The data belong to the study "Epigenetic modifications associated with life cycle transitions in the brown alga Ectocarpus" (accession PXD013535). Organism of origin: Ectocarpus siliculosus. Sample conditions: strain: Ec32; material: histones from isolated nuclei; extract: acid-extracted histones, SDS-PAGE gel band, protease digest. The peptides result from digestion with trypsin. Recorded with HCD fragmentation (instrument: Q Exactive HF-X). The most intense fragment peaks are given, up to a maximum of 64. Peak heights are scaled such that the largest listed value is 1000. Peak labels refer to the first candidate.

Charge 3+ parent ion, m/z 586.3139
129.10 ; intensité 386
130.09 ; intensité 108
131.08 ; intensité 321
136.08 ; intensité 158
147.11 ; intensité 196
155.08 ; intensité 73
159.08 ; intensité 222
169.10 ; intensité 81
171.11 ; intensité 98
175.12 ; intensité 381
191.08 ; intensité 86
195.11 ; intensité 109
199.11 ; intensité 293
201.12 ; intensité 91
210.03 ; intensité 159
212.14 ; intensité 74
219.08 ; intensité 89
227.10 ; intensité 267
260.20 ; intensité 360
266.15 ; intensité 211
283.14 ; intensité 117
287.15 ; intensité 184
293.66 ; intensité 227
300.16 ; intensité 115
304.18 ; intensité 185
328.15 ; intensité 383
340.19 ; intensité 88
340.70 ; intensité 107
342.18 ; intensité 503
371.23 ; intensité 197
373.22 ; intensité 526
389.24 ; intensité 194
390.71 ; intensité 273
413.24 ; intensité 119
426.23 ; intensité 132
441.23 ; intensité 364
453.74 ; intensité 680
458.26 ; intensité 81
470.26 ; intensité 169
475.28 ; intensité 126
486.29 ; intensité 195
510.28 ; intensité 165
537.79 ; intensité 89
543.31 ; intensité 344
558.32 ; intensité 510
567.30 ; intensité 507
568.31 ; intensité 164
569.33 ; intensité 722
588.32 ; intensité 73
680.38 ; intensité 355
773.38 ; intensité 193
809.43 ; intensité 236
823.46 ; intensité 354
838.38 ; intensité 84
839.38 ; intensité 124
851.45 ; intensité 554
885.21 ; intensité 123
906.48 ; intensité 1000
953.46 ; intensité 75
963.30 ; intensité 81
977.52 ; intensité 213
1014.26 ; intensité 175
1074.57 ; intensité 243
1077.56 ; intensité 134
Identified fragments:
y1 +R 175.12
y3 +PT 373.22
y4 +H 510.28
y5 +G 567.30
y6 +L 680.38
y6^2 340.70
y7 +E 809.43
y8 +P 906.48
y8^2 453.74
y9 +A 977.52
y10 +P 1074.57
y10^2 537.79
b2 +FR 304.18
b5^2 +PGQ 293.66
b6^2 +P 342.18
b7^2 +P 390.71
b8 +A 851.45
b8^2 426.23
b10 +PE 1077.56
b2-NH3 287.15
a8 823.46
int(PG) 155.08
int(PA) 169.10
int(LG) 171.11
int(PP) 195.11
int(PT) 199.11
int(PE) 227.10
int(PPA) 266.15
int(PGQ) 283.14
int(ELG) 300.16
int(PEL) 340.19
Best candidate: FRPGQPPAPELGHPTR
Confidence: 0.99
Modifications: none
Precursor mass error: +1.7 ppm
Matched intensity: 56%
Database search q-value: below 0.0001
Organism: Ectocarpus siliculosus
Measured neutral mass: 1755.920 Da
Stretches of unproven order: F1-R2, P3-Q5, P14-T15